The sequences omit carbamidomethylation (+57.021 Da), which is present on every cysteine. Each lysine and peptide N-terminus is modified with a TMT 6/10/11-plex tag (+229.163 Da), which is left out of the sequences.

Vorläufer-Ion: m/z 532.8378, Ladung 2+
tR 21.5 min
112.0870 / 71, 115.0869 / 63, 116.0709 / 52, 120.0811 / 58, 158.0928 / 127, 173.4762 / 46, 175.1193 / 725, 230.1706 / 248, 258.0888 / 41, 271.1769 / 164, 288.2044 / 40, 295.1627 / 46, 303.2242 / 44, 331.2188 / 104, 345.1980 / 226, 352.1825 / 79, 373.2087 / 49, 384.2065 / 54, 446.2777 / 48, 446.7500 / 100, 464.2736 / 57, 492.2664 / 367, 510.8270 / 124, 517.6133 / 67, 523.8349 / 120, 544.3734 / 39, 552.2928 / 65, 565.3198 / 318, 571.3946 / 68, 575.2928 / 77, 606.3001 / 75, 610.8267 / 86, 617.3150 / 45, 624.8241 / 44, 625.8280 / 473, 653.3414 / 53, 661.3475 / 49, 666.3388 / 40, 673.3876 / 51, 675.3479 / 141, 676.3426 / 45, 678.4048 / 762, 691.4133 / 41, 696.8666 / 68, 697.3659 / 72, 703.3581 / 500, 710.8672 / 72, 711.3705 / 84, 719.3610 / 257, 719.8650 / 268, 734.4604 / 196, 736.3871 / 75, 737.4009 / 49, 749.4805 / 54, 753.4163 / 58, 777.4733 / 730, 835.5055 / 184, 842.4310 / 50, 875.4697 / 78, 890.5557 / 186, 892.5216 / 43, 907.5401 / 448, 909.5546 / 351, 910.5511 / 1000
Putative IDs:
- TYALVIR, very high, 99%
PTMs: only the fixed ones
Monoisotopic mass: 1063.6593 Da
Explained intensity: 38%
Bond coverage: 6 of 6
Species: Chlamydomonas reinhardtii
Stretches of unproven order: none
Peaks accounted for: 175.1193 -> y1, 288.2044 -> y2, 571.3946 -> y5, 734.4604 -> y6, 331.2188 -> b1, 565.3198 -> b3, 678.4048 -> b4, 777.4733 -> b5, 890.5557 -> b6, 158.0928 -> y1-NH3, 271.1769 -> y2-NH3, 303.2242 -> a1, 749.4805 -> a5, 523.8349 -> prec-H2O++, 112.0870 -> immonium R-NH3, 230.1706 -> tag ion

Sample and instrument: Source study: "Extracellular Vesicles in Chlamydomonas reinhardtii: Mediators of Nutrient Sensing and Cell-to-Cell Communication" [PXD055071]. The sample originates from Chlamydomonas reinhardtii. Recorded for this sample: material: extracellular vesicles from culture medium. The sample was digested using trypsin. Instrument: Orbitrap Fusion; fragmentation: HCD.